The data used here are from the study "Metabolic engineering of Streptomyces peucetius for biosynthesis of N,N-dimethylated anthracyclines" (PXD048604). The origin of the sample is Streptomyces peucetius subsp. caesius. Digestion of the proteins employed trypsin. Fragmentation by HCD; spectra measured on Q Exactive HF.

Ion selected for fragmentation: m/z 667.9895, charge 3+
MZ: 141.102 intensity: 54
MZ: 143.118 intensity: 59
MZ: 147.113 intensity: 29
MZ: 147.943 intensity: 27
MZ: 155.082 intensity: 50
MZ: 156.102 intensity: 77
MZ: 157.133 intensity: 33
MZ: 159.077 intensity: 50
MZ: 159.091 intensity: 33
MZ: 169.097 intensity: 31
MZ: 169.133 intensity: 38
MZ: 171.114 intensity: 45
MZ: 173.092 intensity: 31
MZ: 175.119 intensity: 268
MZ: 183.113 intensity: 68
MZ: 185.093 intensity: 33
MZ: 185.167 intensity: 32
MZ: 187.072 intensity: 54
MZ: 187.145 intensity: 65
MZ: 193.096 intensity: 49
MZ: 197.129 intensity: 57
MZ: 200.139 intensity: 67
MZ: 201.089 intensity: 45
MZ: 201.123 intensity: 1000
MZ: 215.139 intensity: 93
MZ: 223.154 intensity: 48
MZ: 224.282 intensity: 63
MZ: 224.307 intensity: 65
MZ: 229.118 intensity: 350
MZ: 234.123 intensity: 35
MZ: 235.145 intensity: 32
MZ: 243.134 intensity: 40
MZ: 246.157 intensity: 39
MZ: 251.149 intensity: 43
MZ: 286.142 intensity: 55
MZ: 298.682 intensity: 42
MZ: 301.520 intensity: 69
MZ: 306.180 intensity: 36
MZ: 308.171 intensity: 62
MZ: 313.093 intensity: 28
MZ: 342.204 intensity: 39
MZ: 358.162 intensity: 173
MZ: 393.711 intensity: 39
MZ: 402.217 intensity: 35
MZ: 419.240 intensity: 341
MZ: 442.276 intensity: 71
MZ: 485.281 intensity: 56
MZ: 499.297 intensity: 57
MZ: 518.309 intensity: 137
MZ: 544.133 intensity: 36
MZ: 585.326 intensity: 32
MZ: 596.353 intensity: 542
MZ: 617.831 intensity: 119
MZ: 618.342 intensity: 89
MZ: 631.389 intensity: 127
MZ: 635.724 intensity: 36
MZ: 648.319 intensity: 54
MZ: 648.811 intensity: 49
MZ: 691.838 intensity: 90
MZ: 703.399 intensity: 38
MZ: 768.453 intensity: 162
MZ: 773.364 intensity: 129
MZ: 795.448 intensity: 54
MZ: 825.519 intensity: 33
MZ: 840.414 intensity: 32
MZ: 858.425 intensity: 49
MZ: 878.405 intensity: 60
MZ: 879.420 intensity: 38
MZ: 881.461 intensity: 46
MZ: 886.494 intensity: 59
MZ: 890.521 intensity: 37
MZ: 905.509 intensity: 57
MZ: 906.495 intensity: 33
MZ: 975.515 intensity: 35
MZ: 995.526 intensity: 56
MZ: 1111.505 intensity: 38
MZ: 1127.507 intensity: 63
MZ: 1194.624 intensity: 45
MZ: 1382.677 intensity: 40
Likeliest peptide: DIEVYSTC[Carbamidomethyl]EHHLVPFR
Confidence: 99%
Chemical formula: C89H132N24O27S | Monoisotopic mass: 2000.9414 Da | Error: +2.6 ppm | Share of listed intensity explained: 50% | Cleavages seen: 11 of 15 | Precursor neutral mass: 2000.947 Da | Residues whose order the peaks leave open: D1-I2, T7-E9, P14-F15
Explained peaks: y(1) at 175.119 | y(3) at 419.240 | y(4) at 518.309 | y(5) at 631.389 | y(6) at 768.453 | y(7) at 905.509 | y(10)++ at 648.319 | y(11) at 1382.677 | y(11)++ at 691.838 | y(12)++ at 773.364 | b(2) at 229.118 | b(3) at 358.162 | y(3)-NH3 at 402.217 | a(2) at 201.123 | int VP-CO at 169.133 | int VP at 197.129 | int IE-CO at 215.139 | int HL-CO at 223.154 | int IE at 243.134 | int HL at 251.149 | int IEV at 342.204